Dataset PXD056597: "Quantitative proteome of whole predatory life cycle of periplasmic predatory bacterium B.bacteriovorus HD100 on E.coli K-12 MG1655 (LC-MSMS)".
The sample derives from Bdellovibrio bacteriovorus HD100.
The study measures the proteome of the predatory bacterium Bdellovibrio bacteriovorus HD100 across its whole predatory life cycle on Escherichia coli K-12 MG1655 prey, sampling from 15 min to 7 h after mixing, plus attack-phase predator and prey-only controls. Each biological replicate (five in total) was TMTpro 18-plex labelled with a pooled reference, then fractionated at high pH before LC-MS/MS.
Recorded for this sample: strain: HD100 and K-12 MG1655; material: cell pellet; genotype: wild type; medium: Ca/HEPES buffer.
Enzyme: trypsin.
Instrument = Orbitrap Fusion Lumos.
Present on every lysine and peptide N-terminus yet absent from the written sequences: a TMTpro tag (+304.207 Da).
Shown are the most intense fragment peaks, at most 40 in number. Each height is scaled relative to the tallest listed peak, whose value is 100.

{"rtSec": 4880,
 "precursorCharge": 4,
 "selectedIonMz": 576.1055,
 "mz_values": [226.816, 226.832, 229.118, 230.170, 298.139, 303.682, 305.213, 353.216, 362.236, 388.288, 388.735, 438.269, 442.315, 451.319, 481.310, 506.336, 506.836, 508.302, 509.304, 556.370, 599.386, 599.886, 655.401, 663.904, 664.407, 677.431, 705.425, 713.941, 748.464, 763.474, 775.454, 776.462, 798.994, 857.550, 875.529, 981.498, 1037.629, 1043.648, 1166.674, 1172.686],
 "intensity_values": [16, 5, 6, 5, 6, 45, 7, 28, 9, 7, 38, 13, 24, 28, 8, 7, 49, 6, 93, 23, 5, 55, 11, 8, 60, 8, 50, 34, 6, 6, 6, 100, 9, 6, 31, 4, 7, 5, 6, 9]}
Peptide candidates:
  GFPVAVVESVEKK (99%)
Elemental formula: C88[13C]21H180N18[15N]6O28; Calculated monoisotopic mass: 2300.3926 Da; Error: +0.1 ppm; Matched intensity: 73%; Cleavages seen: 11 of 12; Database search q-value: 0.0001; Source protein: Cell shape-determining protein MreC (mreC, Q6MKE1); Protein positions: 270-282; Taxon: Bdellovibrio bacteriovorus; Order not shown by the fragments: P3-V4
Explained peaks:
- 776.462: b5+
- 509.304: b2+
- 664.407: y6++
- 599.886: y5++
- 705.425: b4+
- 506.836: y3++
- 713.941: y7++
- 875.529: b6+
- 451.319: y1+
- 442.315: y2++
- 556.370: y4++
- 655.401: y6-H2O++
- 798.994: y9++
- 362.236: b1+
- 481.310: a2+
- 677.431: a4+
- 305.213: tag ion
- 229.118: internal VE
- 748.464: a5+
- 763.474: y8++